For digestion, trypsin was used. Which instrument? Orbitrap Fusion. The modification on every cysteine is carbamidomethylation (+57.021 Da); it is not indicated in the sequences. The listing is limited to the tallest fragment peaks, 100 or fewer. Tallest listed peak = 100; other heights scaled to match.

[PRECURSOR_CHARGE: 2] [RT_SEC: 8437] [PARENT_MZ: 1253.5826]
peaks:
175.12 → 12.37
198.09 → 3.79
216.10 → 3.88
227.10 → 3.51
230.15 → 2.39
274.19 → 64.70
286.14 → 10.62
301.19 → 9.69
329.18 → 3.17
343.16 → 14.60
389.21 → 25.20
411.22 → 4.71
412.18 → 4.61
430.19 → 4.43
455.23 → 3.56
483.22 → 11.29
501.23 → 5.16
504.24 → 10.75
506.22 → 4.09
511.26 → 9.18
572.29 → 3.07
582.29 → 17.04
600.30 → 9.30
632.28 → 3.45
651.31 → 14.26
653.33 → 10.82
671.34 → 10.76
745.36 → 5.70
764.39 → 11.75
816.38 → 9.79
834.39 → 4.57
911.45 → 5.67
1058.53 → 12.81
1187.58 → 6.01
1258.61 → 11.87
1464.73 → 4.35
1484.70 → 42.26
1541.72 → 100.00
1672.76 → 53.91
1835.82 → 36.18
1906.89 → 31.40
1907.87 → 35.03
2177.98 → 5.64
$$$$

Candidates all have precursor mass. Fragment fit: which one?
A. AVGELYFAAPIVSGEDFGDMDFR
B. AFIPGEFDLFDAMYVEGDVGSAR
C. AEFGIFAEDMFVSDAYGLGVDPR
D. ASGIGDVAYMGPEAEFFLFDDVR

Candidate D. Number of matched b and y ions: 1 for A, 1 for B, 1 for C and 19 for D.

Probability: 99%
Labelled peaks: 1541.72 y13, 274.19 y2, 1672.76 y14, 1484.70 y12, 1835.82 y15, 389.21 y3, 582.29 b7-H2O, 343.16 int GIGD, 651.31 y5, 1058.53 y8, 175.12 y1, 1258.61 y10, 764.39 y6, 483.22 b6-H2O, 653.33 b8-H2O, 671.34 b8, 504.24 y4, 286.14 int IGD, 816.38 b9-H2O, 301.19 a4, 600.30 b7, 1187.58 y9, 2177.98 y19, 501.23 b6, 216.10 b3, 198.09 b3-H2O, 227.10 int PE, 329.18 b4